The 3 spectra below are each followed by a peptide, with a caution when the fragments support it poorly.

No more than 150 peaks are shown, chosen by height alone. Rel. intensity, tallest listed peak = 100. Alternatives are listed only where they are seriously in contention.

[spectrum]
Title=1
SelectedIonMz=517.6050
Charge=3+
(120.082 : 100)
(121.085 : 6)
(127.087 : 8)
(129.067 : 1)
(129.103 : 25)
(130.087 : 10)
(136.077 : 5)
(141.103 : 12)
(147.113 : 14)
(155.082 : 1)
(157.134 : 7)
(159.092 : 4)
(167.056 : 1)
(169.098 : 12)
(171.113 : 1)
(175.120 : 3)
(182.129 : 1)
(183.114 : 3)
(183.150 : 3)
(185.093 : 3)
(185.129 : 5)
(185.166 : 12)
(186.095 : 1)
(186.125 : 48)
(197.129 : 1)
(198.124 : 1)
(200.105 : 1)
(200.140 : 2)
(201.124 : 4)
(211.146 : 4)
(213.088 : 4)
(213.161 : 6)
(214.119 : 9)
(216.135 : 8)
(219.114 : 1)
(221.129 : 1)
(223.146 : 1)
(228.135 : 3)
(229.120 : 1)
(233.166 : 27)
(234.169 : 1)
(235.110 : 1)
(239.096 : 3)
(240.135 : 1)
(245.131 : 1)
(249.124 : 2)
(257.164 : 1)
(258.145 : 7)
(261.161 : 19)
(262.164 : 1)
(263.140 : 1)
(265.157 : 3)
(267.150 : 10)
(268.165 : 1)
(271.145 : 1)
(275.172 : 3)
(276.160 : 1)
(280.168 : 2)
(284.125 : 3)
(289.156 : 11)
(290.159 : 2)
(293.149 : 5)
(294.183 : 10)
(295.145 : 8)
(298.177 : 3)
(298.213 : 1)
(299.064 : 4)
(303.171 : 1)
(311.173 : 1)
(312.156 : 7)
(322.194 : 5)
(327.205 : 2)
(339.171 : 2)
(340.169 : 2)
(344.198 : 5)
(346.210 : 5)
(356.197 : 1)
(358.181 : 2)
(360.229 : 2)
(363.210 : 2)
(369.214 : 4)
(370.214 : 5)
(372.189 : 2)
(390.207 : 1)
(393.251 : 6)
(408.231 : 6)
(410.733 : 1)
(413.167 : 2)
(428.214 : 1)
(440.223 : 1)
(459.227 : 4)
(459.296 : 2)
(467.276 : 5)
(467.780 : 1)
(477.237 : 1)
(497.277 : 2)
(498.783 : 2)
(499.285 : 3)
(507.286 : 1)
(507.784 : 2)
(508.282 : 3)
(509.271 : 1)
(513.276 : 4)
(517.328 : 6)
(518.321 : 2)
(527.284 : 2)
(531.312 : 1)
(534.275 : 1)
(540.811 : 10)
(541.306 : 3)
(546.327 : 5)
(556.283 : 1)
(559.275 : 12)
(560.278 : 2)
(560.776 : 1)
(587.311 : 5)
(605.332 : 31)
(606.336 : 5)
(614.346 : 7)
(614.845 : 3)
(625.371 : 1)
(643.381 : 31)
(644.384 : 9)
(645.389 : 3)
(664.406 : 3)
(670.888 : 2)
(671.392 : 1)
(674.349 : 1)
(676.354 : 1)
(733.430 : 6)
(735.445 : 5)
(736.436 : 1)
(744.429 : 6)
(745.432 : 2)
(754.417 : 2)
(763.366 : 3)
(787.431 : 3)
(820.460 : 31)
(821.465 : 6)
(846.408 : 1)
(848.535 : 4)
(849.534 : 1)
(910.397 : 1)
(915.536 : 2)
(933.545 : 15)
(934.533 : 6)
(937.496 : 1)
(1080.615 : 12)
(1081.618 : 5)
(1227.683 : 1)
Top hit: no peptide assigned

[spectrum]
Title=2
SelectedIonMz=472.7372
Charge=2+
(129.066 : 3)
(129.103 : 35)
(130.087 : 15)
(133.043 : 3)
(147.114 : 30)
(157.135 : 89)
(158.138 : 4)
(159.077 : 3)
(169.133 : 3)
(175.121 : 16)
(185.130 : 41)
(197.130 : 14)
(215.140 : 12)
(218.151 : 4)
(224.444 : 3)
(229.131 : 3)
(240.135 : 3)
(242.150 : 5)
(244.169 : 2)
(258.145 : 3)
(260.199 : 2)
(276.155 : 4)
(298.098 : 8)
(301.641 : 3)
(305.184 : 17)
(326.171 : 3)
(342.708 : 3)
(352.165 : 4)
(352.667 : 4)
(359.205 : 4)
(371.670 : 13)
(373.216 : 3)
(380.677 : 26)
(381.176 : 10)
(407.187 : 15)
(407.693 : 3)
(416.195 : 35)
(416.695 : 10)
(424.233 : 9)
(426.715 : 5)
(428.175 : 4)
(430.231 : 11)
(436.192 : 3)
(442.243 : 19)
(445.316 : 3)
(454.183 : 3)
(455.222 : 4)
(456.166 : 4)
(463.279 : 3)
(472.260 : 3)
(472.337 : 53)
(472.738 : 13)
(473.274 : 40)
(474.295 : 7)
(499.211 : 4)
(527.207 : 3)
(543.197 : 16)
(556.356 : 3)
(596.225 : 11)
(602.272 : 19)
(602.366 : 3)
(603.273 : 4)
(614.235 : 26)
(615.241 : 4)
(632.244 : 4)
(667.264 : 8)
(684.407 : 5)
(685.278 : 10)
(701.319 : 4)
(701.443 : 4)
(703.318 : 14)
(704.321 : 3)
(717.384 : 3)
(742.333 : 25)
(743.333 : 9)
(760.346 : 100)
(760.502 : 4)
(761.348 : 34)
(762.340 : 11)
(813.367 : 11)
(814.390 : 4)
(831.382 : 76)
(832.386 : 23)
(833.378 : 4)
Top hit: no confident match

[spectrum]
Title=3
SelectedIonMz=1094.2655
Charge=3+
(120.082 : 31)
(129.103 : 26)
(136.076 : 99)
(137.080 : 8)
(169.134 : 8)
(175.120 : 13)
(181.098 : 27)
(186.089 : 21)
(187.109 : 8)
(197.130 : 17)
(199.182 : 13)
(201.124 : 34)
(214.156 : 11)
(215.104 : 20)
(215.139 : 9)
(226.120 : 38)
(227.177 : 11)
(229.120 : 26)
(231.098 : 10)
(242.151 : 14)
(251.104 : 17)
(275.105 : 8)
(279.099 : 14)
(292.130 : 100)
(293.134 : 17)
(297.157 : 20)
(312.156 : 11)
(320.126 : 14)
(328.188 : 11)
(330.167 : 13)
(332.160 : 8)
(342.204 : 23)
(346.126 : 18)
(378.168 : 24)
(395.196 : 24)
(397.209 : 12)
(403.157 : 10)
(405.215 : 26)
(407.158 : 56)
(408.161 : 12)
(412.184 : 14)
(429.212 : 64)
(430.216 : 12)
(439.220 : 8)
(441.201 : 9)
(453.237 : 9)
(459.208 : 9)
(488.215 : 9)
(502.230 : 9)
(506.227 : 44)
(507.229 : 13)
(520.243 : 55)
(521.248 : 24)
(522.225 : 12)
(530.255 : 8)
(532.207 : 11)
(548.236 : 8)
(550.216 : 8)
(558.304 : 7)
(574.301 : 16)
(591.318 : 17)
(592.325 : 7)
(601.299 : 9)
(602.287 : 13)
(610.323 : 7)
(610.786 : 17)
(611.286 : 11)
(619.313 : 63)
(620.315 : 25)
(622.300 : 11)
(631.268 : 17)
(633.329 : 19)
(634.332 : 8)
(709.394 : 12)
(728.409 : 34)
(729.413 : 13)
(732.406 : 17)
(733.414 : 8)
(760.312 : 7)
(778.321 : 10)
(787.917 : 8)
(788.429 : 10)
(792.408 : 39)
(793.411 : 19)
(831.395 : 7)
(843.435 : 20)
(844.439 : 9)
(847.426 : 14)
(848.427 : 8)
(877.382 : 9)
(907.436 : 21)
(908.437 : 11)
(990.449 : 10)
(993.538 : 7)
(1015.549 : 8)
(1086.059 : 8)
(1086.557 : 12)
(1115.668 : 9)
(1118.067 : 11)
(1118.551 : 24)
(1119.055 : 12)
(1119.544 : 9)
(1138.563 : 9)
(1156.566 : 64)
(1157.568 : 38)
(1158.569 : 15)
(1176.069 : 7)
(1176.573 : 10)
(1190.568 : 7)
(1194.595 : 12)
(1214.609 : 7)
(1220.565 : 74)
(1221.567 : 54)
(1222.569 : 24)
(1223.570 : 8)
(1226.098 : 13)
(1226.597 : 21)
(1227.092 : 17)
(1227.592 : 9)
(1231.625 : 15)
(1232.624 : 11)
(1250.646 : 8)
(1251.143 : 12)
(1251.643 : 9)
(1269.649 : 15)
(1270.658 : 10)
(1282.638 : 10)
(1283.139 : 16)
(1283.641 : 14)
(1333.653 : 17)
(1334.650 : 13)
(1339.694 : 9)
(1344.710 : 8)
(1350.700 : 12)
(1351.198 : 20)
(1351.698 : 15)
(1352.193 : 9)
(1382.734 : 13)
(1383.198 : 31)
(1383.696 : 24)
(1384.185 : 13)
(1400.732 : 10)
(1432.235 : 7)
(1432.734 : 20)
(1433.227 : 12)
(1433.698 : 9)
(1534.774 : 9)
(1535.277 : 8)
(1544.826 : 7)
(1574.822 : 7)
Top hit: no confident match

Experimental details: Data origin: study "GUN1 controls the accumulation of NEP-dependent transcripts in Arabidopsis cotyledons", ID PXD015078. Taxon: Arabidopsis thaliana. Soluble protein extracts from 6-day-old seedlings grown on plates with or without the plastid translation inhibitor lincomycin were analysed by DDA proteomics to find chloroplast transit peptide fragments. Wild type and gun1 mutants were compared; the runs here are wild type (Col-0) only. enzyme=trypsin. Recorded on Q Exactive.